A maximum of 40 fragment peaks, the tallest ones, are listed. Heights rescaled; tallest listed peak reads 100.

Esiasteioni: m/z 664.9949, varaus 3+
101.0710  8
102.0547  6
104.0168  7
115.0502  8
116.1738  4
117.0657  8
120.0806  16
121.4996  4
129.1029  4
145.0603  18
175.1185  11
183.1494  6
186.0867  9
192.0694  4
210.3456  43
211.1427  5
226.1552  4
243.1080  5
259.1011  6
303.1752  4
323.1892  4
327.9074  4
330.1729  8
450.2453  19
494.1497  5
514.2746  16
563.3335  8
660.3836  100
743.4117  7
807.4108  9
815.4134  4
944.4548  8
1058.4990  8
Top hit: SGGGVRPGFEGGQM[+15.9949]PLFQR
How sure: 99%
Formula: C86H133N27O26S | Theoretical neutral mass: 1991.9636 Da | Backbone bonds with an ion: 12 of 18 | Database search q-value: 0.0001 | Measured neutral mass: 1991.963 Da
Marked peaks:
101.0710  8 = immonium Q
102.0547  6 = immonium E
104.0168  7 = ?
115.0502  8 = internal GG
116.1738  4 = ?
117.0657  8 = a(2)+
120.0806  16 = immonium F
121.4996  4 = ?
129.1029  4 = ?
145.0603  18 = b(2)+
175.1185  11 = y(1)+
183.1494  6 = internal PL-CO
186.0867  9 = internal GQ
192.0694  4 = ?
210.3456  43 = ?
211.1427  5 = internal PL
226.1552  4 = ?
243.1080  5 = internal GGQ
259.1011  6 = b(4)+
303.1752  4 = y(2)+
323.1892  4 = ?
327.9074  4 = ?
330.1729  8 = ?
450.2453  19 = y(3)+
494.1497  5 = ?
514.2746  16 = b(6)+
563.3335  8 = y(4)+
660.3836  100 = y(5)+
743.4117  7 = ?
807.4108  9 = y(6)+
815.4134  4 = b(9)+
944.4548  8 = b(10)+
1058.4990  8 = b(12)+

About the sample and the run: The sample comes from Bacillus subtilis subsp. subtilis str. 168. The sample: strain: 168. Proteins were digested with trypsin. Analysis was carried out on Q Exactive.